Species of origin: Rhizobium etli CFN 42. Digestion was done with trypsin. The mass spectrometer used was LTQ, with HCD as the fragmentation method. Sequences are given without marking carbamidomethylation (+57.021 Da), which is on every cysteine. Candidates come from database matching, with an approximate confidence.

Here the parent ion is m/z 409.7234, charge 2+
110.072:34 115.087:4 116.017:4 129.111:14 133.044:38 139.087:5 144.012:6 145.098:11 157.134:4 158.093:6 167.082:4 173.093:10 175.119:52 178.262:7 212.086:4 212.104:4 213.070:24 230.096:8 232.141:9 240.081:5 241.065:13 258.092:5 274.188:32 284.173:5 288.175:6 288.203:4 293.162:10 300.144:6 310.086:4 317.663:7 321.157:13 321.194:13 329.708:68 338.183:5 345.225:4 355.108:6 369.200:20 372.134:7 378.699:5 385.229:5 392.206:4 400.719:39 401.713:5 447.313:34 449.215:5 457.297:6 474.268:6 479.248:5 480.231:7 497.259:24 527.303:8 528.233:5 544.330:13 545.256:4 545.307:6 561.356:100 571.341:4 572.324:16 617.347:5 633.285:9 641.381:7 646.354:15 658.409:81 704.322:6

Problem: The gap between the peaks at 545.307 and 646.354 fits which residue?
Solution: The two peaks differ by 101.047; this matches threonine (T), residue mass 101.048.

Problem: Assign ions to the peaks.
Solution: 145.098 a2 | 158.093 y1-NH3 | 173.093 b2 | 175.119 y1 | 274.188 y2 | 345.225 y3 | 400.719 precursor-H2O^2 | 474.268 y4 | 545.256 b6 | 545.307 y5 | 646.354 y6

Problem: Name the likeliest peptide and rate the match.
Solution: TATAEAVR
Probability: 0.99

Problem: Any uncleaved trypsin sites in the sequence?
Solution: It has none.